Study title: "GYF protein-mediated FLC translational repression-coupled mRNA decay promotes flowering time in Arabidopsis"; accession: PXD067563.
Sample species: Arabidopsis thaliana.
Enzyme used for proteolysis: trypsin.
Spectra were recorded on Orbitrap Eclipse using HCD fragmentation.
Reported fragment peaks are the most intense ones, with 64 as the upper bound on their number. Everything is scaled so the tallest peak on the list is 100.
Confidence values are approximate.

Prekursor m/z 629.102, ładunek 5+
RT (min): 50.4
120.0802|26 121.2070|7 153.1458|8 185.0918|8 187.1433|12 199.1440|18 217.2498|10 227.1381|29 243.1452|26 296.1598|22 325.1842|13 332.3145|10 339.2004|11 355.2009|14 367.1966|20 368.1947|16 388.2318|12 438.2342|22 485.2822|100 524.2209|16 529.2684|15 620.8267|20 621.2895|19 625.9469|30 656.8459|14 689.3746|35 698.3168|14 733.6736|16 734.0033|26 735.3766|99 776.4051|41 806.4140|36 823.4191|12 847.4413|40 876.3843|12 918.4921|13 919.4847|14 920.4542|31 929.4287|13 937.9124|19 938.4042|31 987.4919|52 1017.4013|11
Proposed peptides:
* MAPSGLTPGIQTLGGYSDHGGSHNAPSTFGAR, uncertain
Assigned peaks: 735.3766 [y7+] | 368.1947 [y7++] | 806.4140 [y8+] | 920.4542 [y9+] | 529.2684 [y10++] | 698.3168 [y14++] | 937.9124 [y19++] | 621.2895 [y6-NH3+] | 120.0802 [imm. F]